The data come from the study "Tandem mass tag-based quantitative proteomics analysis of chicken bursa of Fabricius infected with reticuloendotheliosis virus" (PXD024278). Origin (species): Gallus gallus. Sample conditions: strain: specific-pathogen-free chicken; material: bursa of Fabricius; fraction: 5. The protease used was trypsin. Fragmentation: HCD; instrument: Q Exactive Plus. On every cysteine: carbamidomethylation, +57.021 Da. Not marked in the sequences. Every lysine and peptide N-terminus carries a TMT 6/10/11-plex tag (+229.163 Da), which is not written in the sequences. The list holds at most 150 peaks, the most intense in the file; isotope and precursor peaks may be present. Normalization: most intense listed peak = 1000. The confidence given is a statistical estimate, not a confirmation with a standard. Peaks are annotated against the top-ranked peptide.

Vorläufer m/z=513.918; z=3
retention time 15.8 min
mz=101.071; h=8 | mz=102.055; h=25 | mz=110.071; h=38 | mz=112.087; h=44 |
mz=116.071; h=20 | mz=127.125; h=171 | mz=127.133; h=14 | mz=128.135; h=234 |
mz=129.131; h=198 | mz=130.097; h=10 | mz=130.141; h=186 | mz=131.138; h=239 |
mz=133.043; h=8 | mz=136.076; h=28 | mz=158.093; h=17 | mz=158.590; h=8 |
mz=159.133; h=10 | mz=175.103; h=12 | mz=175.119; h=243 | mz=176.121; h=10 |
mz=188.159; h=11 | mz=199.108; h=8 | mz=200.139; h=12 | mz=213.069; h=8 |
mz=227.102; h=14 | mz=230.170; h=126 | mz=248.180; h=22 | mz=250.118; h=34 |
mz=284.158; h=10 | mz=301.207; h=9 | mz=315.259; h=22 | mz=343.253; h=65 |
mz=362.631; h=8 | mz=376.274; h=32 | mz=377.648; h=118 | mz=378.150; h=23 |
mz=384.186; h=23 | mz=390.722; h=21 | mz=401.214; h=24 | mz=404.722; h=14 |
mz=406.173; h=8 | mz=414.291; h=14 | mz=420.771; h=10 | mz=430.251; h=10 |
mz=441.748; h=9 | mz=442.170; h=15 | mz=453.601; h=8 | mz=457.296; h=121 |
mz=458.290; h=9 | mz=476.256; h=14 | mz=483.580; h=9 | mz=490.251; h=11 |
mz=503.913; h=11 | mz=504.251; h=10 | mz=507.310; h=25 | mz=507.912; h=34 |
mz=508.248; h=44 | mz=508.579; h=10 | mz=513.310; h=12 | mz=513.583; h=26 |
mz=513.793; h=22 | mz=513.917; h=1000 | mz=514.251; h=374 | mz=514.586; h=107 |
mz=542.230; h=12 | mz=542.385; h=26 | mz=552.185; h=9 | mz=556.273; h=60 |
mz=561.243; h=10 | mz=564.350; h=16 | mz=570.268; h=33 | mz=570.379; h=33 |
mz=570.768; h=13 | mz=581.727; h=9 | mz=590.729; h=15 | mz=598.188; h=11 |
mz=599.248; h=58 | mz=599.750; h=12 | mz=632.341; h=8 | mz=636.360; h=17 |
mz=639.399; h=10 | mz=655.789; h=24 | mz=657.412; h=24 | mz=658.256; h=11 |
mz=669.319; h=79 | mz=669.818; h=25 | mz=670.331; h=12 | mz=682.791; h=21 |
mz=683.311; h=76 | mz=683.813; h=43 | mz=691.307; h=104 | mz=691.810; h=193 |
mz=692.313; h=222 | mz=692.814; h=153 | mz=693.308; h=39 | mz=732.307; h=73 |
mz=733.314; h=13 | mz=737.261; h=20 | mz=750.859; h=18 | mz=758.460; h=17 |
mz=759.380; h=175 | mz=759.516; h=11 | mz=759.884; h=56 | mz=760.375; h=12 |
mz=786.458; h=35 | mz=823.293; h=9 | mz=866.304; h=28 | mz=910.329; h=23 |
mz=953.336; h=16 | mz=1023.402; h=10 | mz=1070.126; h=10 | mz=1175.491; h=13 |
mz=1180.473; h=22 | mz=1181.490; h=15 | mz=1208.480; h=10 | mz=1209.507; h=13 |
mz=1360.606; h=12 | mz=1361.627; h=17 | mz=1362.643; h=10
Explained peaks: E immonium = 102.055 | R-NH3 immonium = 112.087 | tag reporter = 127.125 | tag reporter = 127.133 | tag reporter = 128.135 | tag reporter = 129.131 | tag reporter = 130.141 | tag reporter = 131.138 | C(cam) immonium = 133.043 | y1-NH3 = 158.093 | y1 = 175.119 | y1 isotope = 176.121 | whole tag = 230.170 | a1 = 315.259 | b1 = 343.253 | y3-NH3 = 384.186 | y3 = 401.214 | y7²⁺ = 442.170 | b2 = 457.296 | precursor-H2O³⁺ = 507.912 | precursor-H2O³⁺ isotope = 508.248 | precursor-H2O³⁺ 2nd isotope = 508.579 | precursor³⁺ = 513.917 | precursor³⁺ isotope = 514.251 | precursor³⁺ 2nd isotope = 514.586 | y9²⁺ = 542.230 | a3 = 542.385 | y4 = 561.243 | b3 = 570.379 | y10²⁺ = 599.248 | y10²⁺ isotope = 599.750 | b4-H2O = 639.399 | b4 = 657.412 | y5-NH3 = 658.256 | y6 = 732.307 | y6 isotope = 733.314 | y7-NH3 = 866.304 | y8-NH3 = 953.336 | y10-NH3 = 1180.473
Best candidate: INISEGNCPER and a sodium ion in place of a proton (+21.982 Da), position not fixed by the fragments (90%)
Observed mass: 1538.732 Da